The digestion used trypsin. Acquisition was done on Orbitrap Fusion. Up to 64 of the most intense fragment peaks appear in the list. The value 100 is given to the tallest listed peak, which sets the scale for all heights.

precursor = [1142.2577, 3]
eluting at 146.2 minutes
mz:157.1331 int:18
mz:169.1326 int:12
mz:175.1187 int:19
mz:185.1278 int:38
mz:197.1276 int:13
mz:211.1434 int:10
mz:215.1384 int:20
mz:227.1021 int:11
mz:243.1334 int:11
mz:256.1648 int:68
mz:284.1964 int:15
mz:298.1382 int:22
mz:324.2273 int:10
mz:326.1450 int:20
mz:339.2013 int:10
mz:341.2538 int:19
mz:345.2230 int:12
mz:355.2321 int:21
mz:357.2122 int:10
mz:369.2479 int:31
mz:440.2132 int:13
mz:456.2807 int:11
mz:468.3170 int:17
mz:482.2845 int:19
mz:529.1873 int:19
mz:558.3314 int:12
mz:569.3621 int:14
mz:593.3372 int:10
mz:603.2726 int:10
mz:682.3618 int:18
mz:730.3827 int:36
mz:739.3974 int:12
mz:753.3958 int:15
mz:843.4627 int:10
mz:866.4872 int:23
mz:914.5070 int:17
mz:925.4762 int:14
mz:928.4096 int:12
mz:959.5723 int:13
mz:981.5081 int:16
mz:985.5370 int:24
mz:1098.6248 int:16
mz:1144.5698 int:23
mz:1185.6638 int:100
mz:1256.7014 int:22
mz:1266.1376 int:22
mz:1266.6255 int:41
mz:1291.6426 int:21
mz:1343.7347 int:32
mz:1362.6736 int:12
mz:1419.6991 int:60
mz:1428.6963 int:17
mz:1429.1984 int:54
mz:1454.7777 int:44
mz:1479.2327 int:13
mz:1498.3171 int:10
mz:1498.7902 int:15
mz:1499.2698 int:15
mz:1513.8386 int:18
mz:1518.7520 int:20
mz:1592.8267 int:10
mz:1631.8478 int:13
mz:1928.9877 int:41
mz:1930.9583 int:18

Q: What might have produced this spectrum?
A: AIALVTPNNPGGVEYPAELVGAFYDLAAEHGLR
Posterior probability: 99%
Lower-ranked matches: none found

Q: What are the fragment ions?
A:
175.1187	y1
345.2230	y3
482.2845	y4
682.3618	y6
753.3958	y7
866.4872	y8
981.5081	y9
1144.5698	y10
1291.6426	y11
1362.6736	y12
1419.6991	y13
1518.7520	y14
1631.8478	y15
1928.9877	y18
1266.1376	y24²⁺
1428.6963	y27²⁺
1479.2327	y28²⁺
185.1278	b2
256.1648	b3
369.2479	b4
468.3170	b5
569.3621	b6
157.1331	a2
341.2538	a4
284.1964	internal ALV
298.1382	internal PAE
326.1450	internal PNN
440.2132	internal PGGVE
603.2726	internal PGGVEY
1429.1984	y27²⁺+i
Likely also present: ELSTSPEEMLVDRAQLLGLSAPEMTVLVAGLR/3 at m/z 1142.60, with b2 243.1334, y9 959.5723, y11 1185.6638, y12 1256.7014, y13 1343.7347, y15 1513.8386